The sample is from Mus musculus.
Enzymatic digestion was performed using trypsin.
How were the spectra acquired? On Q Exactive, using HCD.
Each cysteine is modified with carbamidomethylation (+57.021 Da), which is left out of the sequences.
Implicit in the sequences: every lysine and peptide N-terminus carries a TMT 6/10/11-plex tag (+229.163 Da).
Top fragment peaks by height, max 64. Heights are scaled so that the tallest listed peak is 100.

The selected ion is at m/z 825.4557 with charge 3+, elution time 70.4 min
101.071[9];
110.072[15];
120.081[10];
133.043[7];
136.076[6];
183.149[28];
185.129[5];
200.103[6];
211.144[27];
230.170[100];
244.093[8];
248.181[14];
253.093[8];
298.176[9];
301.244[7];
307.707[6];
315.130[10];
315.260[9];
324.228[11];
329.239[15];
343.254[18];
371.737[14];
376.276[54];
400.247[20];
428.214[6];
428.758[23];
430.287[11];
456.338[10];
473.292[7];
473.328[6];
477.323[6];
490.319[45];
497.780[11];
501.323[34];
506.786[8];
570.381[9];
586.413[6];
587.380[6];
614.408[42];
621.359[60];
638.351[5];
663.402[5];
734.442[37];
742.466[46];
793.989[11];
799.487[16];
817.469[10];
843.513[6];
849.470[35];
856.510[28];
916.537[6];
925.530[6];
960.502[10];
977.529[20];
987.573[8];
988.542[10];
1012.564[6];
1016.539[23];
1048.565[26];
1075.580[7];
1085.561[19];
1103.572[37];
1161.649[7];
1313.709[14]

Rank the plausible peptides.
{"VTALQGGCSPLLAQDIMNK": "almost certain, 99%"}

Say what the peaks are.
376.276 is y1, 490.319 is y2, 621.359 is y3, 734.442 is y4, 849.470 is y5, 977.529 is y6, 1048.565 is y7, 1161.649 is y8, 329.239 is b1, 430.287 is b2, 501.323 is b3, 614.408 is b4, 742.466 is b5, 799.487 is b6, 856.510 is b7, 1016.539 is b8, 1103.572 is b9, 1313.709 is b11, 473.292 is y2-NH3, 960.502 is y6-NH3, 1085.561 is b9-H2O, 301.244 is a1, 473.328 is a3, 586.413 is a4, 988.542 is a8, 1075.580 is a9, 183.149 is internal PL-CO, 185.129 is internal AL, 200.103 is internal AQ, 211.144 is internal PL, 244.093 is internal QD, 298.176 is internal SPL, 315.130 is internal AQD, 324.228 is internal PLL, 428.214 is internal LAQD, 638.351 is internal PLLAQD, 101.071 is imm. Q, 133.043 is imm. C(cam), 230.170 is intact tag